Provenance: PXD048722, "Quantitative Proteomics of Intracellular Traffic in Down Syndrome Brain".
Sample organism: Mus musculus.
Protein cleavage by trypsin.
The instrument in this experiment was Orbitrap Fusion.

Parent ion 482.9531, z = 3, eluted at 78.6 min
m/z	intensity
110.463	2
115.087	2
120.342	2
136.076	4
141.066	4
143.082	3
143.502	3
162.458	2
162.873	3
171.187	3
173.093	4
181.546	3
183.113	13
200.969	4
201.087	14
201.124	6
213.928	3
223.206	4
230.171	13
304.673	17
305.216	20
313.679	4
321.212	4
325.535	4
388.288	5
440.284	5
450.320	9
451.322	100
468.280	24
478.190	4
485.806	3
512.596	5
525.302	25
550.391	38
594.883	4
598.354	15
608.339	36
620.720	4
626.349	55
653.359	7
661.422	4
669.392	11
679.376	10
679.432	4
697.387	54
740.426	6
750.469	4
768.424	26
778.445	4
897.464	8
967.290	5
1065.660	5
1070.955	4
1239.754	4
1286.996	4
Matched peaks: 451.322 y1 | 550.391 y2 | 679.432 y3 | 750.469 y4 | 468.280 b1 | 525.302 b2 | 626.349 b3 | 697.387 b4 | 768.424 b5 | 897.464 b6 | 661.422 y3-18 | 608.339 b3-18 | 679.376 b4-18 | 440.284 a1 | 598.354 a3 | 669.392 a4 | 740.426 a5 | 115.087 AA-28 internal | 143.082 AA internal | 173.093 TA internal | 201.087 AE internal | 136.076 Y immonium | 305.216 tag ion
Candidates, best first:
  (+304.21)-YGTAAEVK(+304.21) - confident
Modifications: a TMTpro tag on the N-terminus and a TMTpro tag on K8; Cleavages seen: 7 of 7; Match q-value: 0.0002; Protein: Matrilin-4 (Matn4, O89029); Protein positions: 445-452; Measured neutral mass: 1445.837 Da; Order taken from the database: none